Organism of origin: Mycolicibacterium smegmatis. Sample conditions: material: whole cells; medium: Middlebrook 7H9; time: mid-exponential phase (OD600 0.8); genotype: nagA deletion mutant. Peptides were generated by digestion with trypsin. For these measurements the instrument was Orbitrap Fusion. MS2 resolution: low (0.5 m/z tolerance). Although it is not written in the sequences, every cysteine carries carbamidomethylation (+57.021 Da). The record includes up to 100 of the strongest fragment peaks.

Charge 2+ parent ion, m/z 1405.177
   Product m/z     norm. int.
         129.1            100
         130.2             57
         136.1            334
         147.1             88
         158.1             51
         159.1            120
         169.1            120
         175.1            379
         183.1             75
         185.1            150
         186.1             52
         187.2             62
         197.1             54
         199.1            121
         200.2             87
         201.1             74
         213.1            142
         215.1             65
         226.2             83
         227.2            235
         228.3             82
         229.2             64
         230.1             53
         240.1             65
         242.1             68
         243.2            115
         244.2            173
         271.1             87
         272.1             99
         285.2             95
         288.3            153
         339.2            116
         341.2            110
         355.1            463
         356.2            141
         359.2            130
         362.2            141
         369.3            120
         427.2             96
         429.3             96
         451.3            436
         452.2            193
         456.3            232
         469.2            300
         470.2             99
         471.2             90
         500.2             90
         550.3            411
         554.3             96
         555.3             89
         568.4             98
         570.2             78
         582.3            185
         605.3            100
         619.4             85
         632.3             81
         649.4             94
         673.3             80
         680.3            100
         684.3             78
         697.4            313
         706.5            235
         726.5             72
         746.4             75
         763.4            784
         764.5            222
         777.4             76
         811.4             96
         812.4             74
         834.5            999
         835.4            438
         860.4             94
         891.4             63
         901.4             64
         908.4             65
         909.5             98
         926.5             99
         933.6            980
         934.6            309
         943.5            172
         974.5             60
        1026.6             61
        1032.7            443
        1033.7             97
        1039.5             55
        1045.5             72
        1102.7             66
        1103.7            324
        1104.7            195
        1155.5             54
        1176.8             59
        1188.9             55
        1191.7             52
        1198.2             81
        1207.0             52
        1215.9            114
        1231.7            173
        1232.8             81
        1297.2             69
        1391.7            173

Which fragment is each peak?
136.1 Imm-Y; 158.1 y1-NH3+; 175.1 y1+; 199.1 b2-H2O+; 271.1 y2-NH3+; 288.3 y2+; 362.2 b3-H2O+; 451.3 y3+; 550.3 y4+; 649.4 y5+; 706.5 y6+; 746.4 y7-NH3+; 763.4 y7+; 764.5 y7+ 13C; 834.5 y8+; 835.4 y8+ 13C; 933.6 y9+; 934.6 y9+ 13C; 943.5 b8-H2O+; 1032.7 y10+; 1033.7 y10+ 13C; 1102.7 y20++; 1103.7 y11+; 1104.7 y11+ 13C; 1215.9 y22++; 1231.7 y12+; 1232.8 y12+ 13C; 1297.2 y23++; 1391.7 y13+

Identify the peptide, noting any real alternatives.
DTYPEQNLDNDLCQAVVAGGVVYLR (very high, 99%)

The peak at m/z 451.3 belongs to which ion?
The peak at m/z 451.3 is assigned to y3+, which represents the last 3 residues (YLR), charge 1+.

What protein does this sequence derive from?
Endoribonuclease L-PSP superfamily protein (MSMEG_1681, A0QT19), residues 21 to 45 (other genes whose proteins hold it: 1).

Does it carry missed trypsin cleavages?
Count: 0.